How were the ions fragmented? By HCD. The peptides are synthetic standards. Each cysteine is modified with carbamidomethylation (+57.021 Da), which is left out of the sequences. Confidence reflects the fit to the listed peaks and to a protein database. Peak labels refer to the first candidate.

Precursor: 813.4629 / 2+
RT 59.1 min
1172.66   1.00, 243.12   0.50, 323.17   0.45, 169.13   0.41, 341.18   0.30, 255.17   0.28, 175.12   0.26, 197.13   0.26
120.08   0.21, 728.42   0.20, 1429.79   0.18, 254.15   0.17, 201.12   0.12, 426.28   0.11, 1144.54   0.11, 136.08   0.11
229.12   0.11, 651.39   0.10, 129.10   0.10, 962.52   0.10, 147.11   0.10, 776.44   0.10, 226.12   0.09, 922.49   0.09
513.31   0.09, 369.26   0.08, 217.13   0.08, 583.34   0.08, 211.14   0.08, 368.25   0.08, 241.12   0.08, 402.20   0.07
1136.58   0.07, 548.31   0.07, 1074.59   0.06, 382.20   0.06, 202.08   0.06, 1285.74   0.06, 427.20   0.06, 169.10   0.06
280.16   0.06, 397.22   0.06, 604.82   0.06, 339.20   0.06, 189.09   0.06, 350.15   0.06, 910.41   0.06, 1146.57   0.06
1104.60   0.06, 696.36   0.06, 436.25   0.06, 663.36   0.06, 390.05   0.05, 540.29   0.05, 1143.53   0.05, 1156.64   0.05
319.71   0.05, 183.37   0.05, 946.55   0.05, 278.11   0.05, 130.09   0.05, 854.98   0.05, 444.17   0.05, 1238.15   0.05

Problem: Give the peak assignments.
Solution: 175.12 = y1; 663.36 = y5; 776.44 = y6; 962.52 = y7; 1172.66 = y9; 1285.74 = y10; 1429.79 = y12; 197.13 = b2; 254.15 = b3; 341.18 = b4; 323.17 = b4-18; 436.25 = b5-18; 1074.59 = b10-17; 169.13 = a2; 201.12 = internal SI; 211.14 = internal IP; 120.08 = Imm-F

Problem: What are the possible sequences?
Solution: PVGSIPLWLQNFVR
Chance of being right: 0.99
Alternatives: n/a

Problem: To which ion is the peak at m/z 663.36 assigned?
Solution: The ion at m/z 663.36 is y5, corresponding to the last 5 residues (QNFVR), charge 1+.

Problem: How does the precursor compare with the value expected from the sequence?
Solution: Using the theoretical m/z of 813.4618, one obtains an error of +1.4 ppm.

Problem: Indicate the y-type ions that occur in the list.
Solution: y1, y5, y6, y7, y9, y10 and y12.